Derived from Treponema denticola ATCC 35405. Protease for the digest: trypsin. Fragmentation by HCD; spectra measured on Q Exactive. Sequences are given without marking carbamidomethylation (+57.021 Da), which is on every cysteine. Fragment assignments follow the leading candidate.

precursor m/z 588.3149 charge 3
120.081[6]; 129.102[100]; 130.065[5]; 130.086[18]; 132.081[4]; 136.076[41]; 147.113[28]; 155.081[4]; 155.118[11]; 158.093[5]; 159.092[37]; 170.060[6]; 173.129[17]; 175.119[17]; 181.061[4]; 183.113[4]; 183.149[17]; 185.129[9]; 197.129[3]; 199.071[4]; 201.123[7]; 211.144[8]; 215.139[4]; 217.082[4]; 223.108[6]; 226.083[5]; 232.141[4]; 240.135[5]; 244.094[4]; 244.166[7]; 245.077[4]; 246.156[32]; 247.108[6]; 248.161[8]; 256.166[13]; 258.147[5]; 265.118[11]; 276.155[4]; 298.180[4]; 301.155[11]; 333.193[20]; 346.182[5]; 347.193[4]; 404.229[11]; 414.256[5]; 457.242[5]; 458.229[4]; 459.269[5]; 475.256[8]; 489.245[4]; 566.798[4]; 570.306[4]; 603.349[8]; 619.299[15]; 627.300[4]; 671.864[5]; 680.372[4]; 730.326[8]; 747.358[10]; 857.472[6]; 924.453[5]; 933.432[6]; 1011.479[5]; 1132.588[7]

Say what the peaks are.
129.102 y(1)-H2O | 136.076 immonium Y | 147.113 y(1) | 130.086 y(1)-NH3 | 265.118 a(2) | 603.349 y(5) | 475.256 y(4) | 1132.588 y(10) | 671.864 y(12)^2+ | 258.147 y(2)-H2O | 457.242 y(4)-H2O | 298.180 int(PLS) | 347.193 y(3) | 458.229 y(4)-NH3 | 627.300 int(PLSAEE) | 566.798 y(10)^2+ | 276.155 y(2)

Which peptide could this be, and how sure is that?
EYKPLSAEEIKQAEK (very high)

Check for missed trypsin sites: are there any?
1, located after K11.

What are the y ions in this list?
y1, y2, y3, y4, y5, y10 and y12.

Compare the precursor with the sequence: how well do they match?
Calculated m/z 588.3122 implies an error of +4.5 ppm.